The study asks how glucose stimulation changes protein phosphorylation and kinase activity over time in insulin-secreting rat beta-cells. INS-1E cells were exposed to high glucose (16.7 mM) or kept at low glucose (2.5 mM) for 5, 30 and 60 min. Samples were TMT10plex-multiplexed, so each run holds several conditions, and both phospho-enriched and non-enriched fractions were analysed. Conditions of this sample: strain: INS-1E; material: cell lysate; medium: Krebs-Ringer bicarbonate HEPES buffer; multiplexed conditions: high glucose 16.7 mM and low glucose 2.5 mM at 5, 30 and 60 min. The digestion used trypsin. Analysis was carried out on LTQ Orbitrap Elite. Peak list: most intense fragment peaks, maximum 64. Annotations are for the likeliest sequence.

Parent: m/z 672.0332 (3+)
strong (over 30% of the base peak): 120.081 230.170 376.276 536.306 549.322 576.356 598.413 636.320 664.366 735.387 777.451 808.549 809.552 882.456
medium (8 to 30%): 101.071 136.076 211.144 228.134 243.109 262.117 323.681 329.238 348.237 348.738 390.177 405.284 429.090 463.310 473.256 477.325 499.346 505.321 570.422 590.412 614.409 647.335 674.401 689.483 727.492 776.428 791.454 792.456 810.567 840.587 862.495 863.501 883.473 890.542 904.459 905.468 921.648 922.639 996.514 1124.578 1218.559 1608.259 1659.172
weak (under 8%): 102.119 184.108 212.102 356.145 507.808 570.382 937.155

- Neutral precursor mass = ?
  The m/z less the proton mass (1.00728), all multiplied by 3, is 2013.078 Da.

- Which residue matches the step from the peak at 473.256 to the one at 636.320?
  The separation is 163.064, consistent with tyrosine (Y) at residue mass 163.063.

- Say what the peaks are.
  * 376.276 = y1
* 536.306 = y2
* 664.366 = y3
* 777.451 = y4
* 890.542 = y5
* 473.256 = b2
* 636.320 = b3
* 735.387 = b4
* 882.456 = b5
* 647.335 = y3-NH3
* 243.109 = internal NQ
* 262.117 = internal FN
* 390.177 = internal FNQ
* 101.071 = immonium Q
* 120.081 = immonium F
* 136.076 = immonium Y
* 230.170 = tag ion

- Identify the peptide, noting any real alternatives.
  (tmt)-NEYVFNQLLQC(cam)K(tmt)
Match confidence: 0.99